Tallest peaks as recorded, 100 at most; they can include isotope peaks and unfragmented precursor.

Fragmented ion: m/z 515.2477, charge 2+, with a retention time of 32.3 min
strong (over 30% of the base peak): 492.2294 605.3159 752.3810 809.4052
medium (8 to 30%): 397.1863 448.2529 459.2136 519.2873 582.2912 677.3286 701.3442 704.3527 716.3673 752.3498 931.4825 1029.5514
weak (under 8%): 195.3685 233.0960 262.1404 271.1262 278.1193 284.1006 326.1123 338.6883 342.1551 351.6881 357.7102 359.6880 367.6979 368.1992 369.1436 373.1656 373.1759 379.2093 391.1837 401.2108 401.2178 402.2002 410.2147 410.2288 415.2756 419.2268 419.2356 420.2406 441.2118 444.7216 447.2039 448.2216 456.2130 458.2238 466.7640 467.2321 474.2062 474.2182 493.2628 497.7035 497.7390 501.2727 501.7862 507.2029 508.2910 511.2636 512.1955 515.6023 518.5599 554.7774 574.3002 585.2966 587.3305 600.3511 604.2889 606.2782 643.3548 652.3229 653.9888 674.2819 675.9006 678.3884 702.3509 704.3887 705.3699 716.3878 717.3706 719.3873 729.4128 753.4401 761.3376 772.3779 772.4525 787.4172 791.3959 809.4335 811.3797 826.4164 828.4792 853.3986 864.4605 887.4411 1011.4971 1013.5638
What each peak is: y7 = 809.4052, y4 = 492.2294, y5 = 605.3159, y6 = 752.3810, y3 = 391.1837, y7-H2O = 791.3959, y4-H2O = 474.2182, y2 = 262.1404, y3-H2O = 373.1759, internal GFIT = 419.2268
Top candidate: GYGFITEDK - confident, 99%
Formula: C47H68N10O16
Theoretical neutral mass: 1028.4815 Da
Mass error: -0.6 ppm
Share of listed intensity explained: 36%
Cleavages seen: 6 of 8
Protein match: Cold shock domain-containing protein (D1631_13720, A0A3M7THD4)
Residues: 94-102
Order taken from the database: G1-Y2, D8-K9

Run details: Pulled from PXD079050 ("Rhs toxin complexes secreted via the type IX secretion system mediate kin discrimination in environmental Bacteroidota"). The material is from Chryseobacterium nematophagum. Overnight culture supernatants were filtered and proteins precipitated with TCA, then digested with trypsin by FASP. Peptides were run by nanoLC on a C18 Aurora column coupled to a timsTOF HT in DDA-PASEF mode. Recorded for this sample: material: culture supernatant (secreted proteins); time: overnight culture; extract: TCA precipitation. The peptides come from proteins digested with trypsin. The mass spectrometer was timsTOF HT.